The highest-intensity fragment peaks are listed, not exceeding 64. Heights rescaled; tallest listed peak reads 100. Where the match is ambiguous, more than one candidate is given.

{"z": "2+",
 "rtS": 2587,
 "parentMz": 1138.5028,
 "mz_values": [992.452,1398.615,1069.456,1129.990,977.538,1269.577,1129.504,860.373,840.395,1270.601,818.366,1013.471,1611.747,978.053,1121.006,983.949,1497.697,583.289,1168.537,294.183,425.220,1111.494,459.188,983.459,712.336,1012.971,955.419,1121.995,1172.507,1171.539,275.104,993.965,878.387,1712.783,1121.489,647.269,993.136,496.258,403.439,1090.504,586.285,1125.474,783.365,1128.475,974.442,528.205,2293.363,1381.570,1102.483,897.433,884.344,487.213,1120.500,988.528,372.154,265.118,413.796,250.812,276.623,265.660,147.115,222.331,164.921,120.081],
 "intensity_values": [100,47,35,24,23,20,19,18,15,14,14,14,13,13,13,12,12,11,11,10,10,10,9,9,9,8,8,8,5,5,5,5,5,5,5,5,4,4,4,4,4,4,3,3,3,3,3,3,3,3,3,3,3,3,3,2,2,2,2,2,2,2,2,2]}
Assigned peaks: 120.081 F immonium, 147.115 y1, 265.118 a2, 275.104 b2-H2O, 294.183 y2, 372.154 b3-H2O, 425.220 y3, 459.188 b4-H2O, 487.213 int. PSSTN, 496.258 y4, 583.289 y5, 586.285 int. PSSTNV, 647.269 b6-H2O, 712.336 y6, 783.365 y7, 840.395 y8, 860.373 b8-H2O, 878.387 b8, 955.419 y9, 983.459 y19-H2O^2, 983.949 y19-NH3^2, 992.452 y19^2, 1069.456 y10, 1129.504 precursor-H2O^2, 1129.990 precursor-NH3^2, 1168.537 y11, 1269.577 y12, 1381.570 y13-NH3, 1398.615 y13, 1497.697 y14, 1611.747 y15, 1712.783 y16
Possible sequences:
#1 [+42.0106]-SYPSSTNVETVNDGAESAMFK: near certain, 99%
Chemical formula: C96H146N24O38S
Theoretical neutral mass: 2274.9951 Da
Precursor error: -1.8 ppm
Share of listed intensity explained: 69%
Bonds covered: 17 of 20
Protein: Advillin (AVIL, O75366)
Neutral mass: 2274.991 Da

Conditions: Species sampled: Homo sapiens. The protease used was trypsin. Method used for fragmentation: HCD.